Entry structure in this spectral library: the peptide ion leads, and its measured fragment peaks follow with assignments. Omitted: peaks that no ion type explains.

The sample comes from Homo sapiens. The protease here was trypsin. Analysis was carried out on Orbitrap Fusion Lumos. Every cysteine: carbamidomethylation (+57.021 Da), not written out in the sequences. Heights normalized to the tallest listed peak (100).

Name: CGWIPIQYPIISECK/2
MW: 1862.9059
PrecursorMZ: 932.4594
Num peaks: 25
159.091 31 imm. W
183.149 9 int. IP-CO
211.144 8 int. IP
218.059 28 b2
242.149 14 int. IQ
244.106 2 int. GW
307.143 6 y2
324.228 3 int. IPI
339.202 14 int. PIQ
374.208 2 int. YPI
376.143 23 a3
404.138 100 b3
489.227 6 a4
502.265 11 int. PIQY
517.222 7 b4
523.217 11 y4
599.319 3 int. PIQYP
636.301 8 y5
712.403 7 int. PIQYPI
828.426 3 y7-H2O
846.439 41 y7
1009.502 13 y8
1137.559 6 y9
1330.676 3 y11-NH3
1347.696 55 y11
Match probability: 0.99

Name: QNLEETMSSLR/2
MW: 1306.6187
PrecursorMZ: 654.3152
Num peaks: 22
175.118 37 y1
200.139 21 int. NL-CO
215.139 9 int. LE-CO
225.098 35 b2-H2O
226.081 26 b2-NH3
228.134 13 int. NL
243.108 29 b2
243.133 15 int. LE
338.185 13 b3-H2O
339.166 26 b3-NH3
357.179 9 int. NLE
375.237 14 y3
462.267 44 y4
593.310 31 y5
645.312 77 precursor-H2O^2
694.355 81 y6
805.386 19 y7-H2O
823.398 81 y7
934.429 26 y8-H2O
952.442 100 y8
1065.522 68 y9
1179.571 15 y10
Match probability: 0.99